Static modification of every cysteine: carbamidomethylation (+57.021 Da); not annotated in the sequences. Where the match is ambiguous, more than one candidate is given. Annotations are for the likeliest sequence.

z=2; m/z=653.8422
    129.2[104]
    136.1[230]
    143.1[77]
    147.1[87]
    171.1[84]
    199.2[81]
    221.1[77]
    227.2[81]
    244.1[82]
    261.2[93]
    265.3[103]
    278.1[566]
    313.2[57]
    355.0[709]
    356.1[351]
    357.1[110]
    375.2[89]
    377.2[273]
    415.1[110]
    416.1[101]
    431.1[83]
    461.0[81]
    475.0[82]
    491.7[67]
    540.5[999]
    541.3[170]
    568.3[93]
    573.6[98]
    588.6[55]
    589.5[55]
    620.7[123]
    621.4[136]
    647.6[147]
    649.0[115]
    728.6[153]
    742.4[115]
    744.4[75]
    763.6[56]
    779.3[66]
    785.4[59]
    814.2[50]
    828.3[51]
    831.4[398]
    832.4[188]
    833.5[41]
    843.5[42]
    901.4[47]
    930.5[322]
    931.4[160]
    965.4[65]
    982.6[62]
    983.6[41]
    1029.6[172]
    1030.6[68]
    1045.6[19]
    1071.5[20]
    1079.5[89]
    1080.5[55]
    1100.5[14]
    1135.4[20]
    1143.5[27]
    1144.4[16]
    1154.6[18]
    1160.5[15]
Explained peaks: y1 +K at 147.1, y2 +N at 261.2, y3 +N at 375.2, y6 +QQL at 744.4, y7 +S at 831.4, y8 +V at 930.5, y9 +V at 1029.6, b2 +YN at 278.1, b3 +V at 377.2, b10 at 1160.5, y2-NH3 at 244.1, y7+i at 832.4, y8+i at 931.4, y9+i at 1030.6
Sequence: YNVVSQQLNNK [0.99]
Precursor mass error: +1.6 ppm
Share of listed intensity explained: 31%
Bonds covered: 7 of 10
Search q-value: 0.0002
Residues the ladder does not order: Y1-N2, Q6-L8

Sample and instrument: The sample was taken from Mus musculus. Sample details: strain: Swiss; material: brain synaptic membrane fraction; time: postnatal day 15; extract: immunoprecipitation, on-bead tryptic digest. The protein sample was treated with trypsin for digestion. Instrument: Orbitrap Fusion Lumos; fragmentation: HCD. Fragment masses are of low resolution, good to about 0.5 m/z.